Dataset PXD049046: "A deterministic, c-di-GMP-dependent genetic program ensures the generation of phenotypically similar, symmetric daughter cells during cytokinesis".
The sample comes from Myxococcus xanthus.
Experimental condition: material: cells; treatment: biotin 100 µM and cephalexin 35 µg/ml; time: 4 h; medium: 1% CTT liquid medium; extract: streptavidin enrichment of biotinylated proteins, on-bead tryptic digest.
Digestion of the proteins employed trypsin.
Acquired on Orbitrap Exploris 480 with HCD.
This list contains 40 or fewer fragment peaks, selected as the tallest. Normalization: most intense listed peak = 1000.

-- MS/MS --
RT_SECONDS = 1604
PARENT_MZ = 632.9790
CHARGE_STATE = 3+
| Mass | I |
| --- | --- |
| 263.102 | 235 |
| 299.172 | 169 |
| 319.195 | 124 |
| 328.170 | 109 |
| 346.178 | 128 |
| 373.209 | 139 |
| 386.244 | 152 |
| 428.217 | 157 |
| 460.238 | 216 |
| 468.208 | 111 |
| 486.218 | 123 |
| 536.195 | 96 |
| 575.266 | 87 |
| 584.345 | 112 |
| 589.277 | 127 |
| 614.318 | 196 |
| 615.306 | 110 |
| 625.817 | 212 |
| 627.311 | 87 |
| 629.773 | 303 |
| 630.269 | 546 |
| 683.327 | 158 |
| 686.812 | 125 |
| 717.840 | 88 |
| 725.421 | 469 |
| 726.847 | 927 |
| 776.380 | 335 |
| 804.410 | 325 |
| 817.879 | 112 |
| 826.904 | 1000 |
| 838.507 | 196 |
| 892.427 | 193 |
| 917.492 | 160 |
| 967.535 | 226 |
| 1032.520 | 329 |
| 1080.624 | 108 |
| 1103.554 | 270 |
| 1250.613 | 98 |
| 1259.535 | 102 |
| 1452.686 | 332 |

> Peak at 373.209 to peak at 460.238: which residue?
The spacing comes out at 87.029. That corresponds to serine (S), residue mass 87.032.

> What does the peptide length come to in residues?
Its length is 17 residues.

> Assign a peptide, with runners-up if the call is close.
LMTVSDFADITKDSPEK
Estimated probability: 99%
Other candidates: none close

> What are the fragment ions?
- 263.10: int(DF)
- 328.17: b3-H2O+
- 346.18: b3+
- 373.21: y3+
- 428.22: int(KDSP)
- 460.24: y4+
- 575.27: y5+
- 625.82: y11++
- 627.31: precursor-NH3+++
- 683.33: y12++
- 717.84: y13-H2O++
- 726.85: y13++
- 776.38: y14++
- 804.41: y7+
- 826.90: y15++
- 892.43: y16++
- 917.49: y8+
- 1032.52: y9+
- 1103.55: y10+
- 1250.61: y11+
- 1452.69: y13+

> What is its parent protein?
Large ribosomal subunit protein uL2 (rplB, Q1D772), residues 15 to 31.

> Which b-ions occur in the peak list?
b3.